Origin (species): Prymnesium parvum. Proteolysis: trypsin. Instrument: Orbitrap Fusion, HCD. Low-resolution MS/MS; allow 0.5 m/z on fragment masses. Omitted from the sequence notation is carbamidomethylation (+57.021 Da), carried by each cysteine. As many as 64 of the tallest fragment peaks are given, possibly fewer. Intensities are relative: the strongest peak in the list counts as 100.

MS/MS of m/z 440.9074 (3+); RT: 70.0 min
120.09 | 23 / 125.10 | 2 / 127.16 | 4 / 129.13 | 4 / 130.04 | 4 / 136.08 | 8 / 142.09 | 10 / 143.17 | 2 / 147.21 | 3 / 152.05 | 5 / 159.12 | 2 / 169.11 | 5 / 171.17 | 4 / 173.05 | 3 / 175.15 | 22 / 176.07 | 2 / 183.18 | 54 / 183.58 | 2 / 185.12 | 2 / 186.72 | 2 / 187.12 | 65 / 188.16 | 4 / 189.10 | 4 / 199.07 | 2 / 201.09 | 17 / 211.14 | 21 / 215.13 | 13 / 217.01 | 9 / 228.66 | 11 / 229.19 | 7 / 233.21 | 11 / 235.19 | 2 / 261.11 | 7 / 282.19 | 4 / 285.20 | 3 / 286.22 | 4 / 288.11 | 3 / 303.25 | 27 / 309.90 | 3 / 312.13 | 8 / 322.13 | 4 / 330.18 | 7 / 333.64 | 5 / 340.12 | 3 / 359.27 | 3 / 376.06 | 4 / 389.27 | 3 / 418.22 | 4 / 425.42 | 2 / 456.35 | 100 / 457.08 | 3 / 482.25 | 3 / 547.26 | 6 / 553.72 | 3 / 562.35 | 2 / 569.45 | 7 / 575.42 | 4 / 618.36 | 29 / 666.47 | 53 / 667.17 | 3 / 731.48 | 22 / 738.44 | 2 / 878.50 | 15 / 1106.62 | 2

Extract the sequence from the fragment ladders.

Neutral mass 1319.700 Da (precursor m/z 440.9074, 3+).

Start at 19.018 (water plus a proton) and follow the y series from the C-terminus:
y1 175.15: +156.13 = R
y2 303.25: +128.10 = K/Q
y3 418.22: +114.97 = D
y4 547.26: +129.04 = E
y5 618.36: +71.10 = A
y6 731.48: +113.12 = L/I
y7 878.50: +147.02 = F
y9 1106.62: +228.12 = tentatively D + L/I, or E + V, or M + P, or N + N, order unknown
Delta mass, final y ion to intact peptide (MH+): 214.09 = tentatively D + V, or L/I + T, order unknown

b ions read from the N-terminal end; the starting point is a proton (1.007):
b2 215.13: +214.12 = tentatively D + V, or L/I + T, order unknown
b3 330.18: +115.05 = D

Across the two ladders, b 330.18 to the complement of y 878.50: 113.03 = L/I

Result: [214.12]DLFLAED(K/Q)R, incomplete where a mass is shown. Read L as L or I.

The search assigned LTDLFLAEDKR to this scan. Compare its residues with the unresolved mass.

LT accounts for the 214.12 gap (calc. 214.132).
Calculated mass 1319.709 Da; observed 1319.700 Da.

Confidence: 0.99
Interpreted peaks: y1 at 175.15, y2 at 303.25, y3 at 418.22, y4 at 547.26, y5 at 618.36, y5 2+ at 309.90, y6 at 731.48, y7 at 878.50, y9 at 1106.62, b2 at 215.13, b3 at 330.18, y2-H2O at 285.20, y2-NH3 at 286.22, b3-H2O at 312.13, a2 at 187.12, Imm-F at 120.09